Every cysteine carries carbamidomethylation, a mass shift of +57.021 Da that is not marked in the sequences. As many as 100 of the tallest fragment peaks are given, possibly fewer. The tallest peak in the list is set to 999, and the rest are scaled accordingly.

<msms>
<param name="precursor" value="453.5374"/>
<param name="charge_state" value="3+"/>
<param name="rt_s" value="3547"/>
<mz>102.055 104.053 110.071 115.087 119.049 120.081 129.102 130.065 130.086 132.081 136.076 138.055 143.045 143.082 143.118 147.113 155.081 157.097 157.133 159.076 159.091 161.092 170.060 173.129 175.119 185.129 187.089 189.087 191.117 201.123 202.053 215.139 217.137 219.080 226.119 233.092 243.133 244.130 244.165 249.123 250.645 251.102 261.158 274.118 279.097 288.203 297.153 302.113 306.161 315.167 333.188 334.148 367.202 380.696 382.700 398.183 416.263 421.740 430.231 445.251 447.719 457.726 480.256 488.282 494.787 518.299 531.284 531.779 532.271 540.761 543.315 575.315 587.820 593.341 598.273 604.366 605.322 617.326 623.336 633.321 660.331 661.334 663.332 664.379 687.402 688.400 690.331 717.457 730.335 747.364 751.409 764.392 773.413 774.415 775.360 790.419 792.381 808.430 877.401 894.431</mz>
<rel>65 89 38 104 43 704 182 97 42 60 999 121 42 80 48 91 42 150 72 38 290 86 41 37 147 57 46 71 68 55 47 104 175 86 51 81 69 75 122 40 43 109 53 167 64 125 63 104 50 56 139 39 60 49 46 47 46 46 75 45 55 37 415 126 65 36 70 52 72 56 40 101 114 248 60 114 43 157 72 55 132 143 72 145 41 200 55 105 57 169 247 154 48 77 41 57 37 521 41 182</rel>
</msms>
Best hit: YDWFNDEKNK - 99%
Modified residues: none
Molecular formula: C62H83N15O20
Precursor mass error: -2.6 ppm
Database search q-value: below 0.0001
Observed mass: 1357.590 Da
Peak identities: imm. Y = 136.076 | imm. F = 120.081 | imm. W = 159.091 | y1-H2O = 129.102 | y7 = 894.431 | y6 = 747.364 | a2 = 251.102 | y1 = 147.113 | y2-NH3 = 244.130 | imm. E = 102.055 | b2 = 279.097 | y9²⁺ = 598.273 | y6-NH3 = 730.335 | y8²⁺ = 540.761 | y7²⁺ = 447.719 | y5 = 633.321 | y2 = 261.158 | y4-H2O²⁺ = 250.645 | y1-NH3 = 130.086 | y7-NH3 = 877.401 | y4 = 518.299
Further peaks fit a co-eluting peptide: VGSAIFGTR/2 at m/z 454.25, with b2 = 157.097 | y1 = 175.119 | b4 = 315.167 | y3 = 333.188 | y4 = 480.256 | b6 = 575.315 | y5 = 593.341 | y6 = 664.379 | y7 = 751.409 | y8 = 808.430

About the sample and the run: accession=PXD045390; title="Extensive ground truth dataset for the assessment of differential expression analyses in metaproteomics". Protease for the digest: trypsin. Recorded with HCD fragmentation (instrument: Orbitrap Exploris 480).